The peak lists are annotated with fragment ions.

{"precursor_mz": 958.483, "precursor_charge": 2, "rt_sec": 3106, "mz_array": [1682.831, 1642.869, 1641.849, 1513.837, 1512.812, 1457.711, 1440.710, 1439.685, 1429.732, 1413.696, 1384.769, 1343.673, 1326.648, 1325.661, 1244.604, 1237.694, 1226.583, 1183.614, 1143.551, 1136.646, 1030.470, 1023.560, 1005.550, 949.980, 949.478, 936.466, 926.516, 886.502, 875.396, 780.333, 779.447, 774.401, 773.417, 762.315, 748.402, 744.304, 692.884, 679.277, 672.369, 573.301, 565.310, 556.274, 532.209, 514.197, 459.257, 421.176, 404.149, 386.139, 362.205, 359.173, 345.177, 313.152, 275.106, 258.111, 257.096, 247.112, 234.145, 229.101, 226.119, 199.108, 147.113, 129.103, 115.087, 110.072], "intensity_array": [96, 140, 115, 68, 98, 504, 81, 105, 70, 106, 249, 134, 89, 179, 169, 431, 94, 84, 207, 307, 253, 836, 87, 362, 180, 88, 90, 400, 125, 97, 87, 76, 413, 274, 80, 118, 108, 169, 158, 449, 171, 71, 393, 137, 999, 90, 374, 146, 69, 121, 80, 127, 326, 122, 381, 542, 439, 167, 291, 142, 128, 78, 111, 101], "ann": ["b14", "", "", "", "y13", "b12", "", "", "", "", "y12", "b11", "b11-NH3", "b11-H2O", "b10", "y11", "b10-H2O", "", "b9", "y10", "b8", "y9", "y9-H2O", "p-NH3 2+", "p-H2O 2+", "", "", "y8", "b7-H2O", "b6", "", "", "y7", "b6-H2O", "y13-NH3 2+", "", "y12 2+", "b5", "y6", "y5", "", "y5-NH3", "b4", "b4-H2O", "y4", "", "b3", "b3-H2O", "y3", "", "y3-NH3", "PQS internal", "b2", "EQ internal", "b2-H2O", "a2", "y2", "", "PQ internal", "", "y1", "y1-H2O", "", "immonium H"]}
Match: [+42.0106]-TMEQFTIHLTVNPQSK (high, 99%)
Mods: acetylation on the N-terminus
Elemental formula: C84H134N22O27S
Backbone bonds with an ion: 14 of 15
Taxon: Homo sapiens
Neutral mass: 1914.951 Da
Residues whose order the peaks leave open: T1-M2

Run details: The material is from Homo sapiens. Protein digestion was performed with trypsin. Fragmented using HCD.